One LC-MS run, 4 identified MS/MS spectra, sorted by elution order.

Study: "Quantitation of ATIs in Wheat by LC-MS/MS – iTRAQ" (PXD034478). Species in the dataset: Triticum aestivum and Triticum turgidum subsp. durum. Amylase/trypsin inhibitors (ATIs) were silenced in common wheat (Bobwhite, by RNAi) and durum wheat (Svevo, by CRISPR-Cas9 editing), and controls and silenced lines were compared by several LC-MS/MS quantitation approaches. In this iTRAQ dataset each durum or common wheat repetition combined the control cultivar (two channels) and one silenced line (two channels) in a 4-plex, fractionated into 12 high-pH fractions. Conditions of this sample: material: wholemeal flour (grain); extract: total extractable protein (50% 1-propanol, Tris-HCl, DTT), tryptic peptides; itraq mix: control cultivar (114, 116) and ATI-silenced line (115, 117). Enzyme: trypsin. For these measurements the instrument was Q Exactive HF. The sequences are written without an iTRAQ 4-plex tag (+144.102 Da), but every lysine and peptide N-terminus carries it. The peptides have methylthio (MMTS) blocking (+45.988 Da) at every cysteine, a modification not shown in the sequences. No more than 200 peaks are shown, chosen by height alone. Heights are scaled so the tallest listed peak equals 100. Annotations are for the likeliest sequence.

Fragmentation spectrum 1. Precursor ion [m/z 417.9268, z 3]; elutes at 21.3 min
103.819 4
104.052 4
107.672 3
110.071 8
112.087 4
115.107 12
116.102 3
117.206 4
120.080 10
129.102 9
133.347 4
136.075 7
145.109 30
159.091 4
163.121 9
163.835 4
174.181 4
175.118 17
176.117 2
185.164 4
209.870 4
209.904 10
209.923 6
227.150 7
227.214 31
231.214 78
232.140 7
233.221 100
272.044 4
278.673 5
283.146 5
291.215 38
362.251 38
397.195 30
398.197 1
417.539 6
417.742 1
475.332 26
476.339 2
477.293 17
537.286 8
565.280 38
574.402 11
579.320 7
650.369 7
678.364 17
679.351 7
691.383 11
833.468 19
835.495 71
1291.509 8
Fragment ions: 291.215 y1, 362.251 y2, 475.332 y3, 574.402 y4, 397.195 b2, 565.280 b4, 283.146 b4^2+, 678.364 b5, 477.293 y8-17^2+, 537.286 a4, 650.369 a5, 110.071 immonium H, 145.109 whole tag, 115.107 reporter ion, 116.102 reporter ion, 398.197 b2 13C, 476.339 y3 13C
Proposed peptides:
- HDPAIVLAK (prob. 99%)
Molecular formula: C52[13C]6H98N14[15N]2O14
Monoisotopic mass: 1250.7590 Da
Order taken from the database: H1-D2, P3-A4

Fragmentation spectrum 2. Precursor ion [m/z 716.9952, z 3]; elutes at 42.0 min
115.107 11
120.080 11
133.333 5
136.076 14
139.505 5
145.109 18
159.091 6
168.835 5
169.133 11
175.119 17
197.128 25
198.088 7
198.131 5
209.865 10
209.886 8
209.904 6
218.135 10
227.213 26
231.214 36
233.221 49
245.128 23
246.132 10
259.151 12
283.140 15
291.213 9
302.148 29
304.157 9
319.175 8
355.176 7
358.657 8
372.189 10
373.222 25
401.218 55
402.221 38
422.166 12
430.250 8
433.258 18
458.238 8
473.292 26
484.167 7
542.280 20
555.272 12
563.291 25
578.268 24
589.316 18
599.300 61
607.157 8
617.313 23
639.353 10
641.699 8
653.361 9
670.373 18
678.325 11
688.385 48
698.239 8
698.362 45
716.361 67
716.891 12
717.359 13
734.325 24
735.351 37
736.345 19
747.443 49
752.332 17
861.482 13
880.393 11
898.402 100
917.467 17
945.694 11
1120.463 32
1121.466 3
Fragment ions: 175.119 y1, 563.291 y4, 678.325 y5, 898.402 y7, 259.151 b1, 578.268 b4, 752.332 b6, 880.393 b8, 734.325 b6-18, 1120.463 b12-18, 120.080 immonium F, 136.076 immonium Y, 159.091 immonium W, 145.109 whole tag, 115.107 reporter ion, 1121.466 b12-18 13C
Proposed peptides:
- NFGDSSAGGGGSIYGDTTWR (prob. 90%)
Molecular formula: C89[13C]3H133N26[15N]O33
Monoisotopic mass: 2147.9630 Da
Order taken from the database: F2-D4, A7-G8, G9-I13, Y14-G15, T17-W19

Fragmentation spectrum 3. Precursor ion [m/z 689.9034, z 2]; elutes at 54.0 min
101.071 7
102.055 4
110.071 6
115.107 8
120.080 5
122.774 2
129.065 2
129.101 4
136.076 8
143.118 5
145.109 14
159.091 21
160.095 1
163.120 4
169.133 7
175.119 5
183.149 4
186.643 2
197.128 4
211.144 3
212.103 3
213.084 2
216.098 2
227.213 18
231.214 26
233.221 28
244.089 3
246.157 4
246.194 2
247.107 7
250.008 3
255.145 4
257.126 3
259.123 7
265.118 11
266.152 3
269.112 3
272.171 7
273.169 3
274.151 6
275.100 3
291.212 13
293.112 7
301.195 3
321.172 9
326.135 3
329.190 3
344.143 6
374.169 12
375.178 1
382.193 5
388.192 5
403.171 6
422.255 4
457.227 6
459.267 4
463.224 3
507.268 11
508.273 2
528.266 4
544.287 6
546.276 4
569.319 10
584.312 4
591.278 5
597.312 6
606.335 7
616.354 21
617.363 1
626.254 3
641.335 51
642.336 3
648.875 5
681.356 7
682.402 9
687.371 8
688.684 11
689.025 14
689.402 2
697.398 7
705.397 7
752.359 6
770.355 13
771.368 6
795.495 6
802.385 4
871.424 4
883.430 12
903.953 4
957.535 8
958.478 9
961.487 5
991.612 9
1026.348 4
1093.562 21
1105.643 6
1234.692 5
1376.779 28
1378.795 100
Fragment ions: 291.212 y1, 422.255 y2, 569.319 y3, 682.402 y4, 795.495 y5, 991.612 y7, 1105.643 y8, 274.151 b1, 388.192 b2, 584.312 b4, 697.398 b5, 957.535 b7, 246.157 a1, 1378.795 precursor, 102.055 immonium E, 120.080 immonium F, 145.109 whole tag, 115.107 reporter ion
Proposed peptides:
- ENPVIIFMK (prob. 90%)
Molecular formula: C59[13C]6H107N13[15N]2O15S
Monoisotopic mass: 1377.7934 Da
Order taken from the database: P3-V4

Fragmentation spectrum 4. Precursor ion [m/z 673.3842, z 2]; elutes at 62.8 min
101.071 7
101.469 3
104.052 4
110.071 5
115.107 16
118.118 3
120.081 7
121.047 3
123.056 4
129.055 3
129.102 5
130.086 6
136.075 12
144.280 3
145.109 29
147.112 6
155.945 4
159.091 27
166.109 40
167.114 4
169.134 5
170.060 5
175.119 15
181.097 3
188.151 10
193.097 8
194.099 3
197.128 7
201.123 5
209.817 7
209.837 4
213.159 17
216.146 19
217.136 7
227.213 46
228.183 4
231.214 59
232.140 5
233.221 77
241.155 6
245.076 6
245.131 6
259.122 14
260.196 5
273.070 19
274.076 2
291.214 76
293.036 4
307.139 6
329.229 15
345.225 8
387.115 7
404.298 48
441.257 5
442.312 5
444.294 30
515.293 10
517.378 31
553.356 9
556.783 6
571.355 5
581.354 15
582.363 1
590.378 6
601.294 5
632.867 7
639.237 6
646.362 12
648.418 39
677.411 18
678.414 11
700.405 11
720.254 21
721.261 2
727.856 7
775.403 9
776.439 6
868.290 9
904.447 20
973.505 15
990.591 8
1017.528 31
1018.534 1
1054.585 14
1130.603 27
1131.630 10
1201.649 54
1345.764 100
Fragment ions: 175.119 y1, 646.362 y5, 775.403 y6, 904.447 y7, 1017.528 y8, 1130.603 y9, 216.146 b1, 329.229 b2, 442.312 b3, 571.355 b4, 700.405 b5, 553.356 b4-18, 188.151 a1, 159.091 immonium W, 145.109 whole tag, 115.107 reporter ion, 1018.534 y8 13C
Proposed peptides:
- ALLEEWIATR (prob. 99%)
Molecular formula: C59[13C]3H100N15[15N]O17
Monoisotopic mass: 1344.7523 Da
Order taken from the database: W6-T9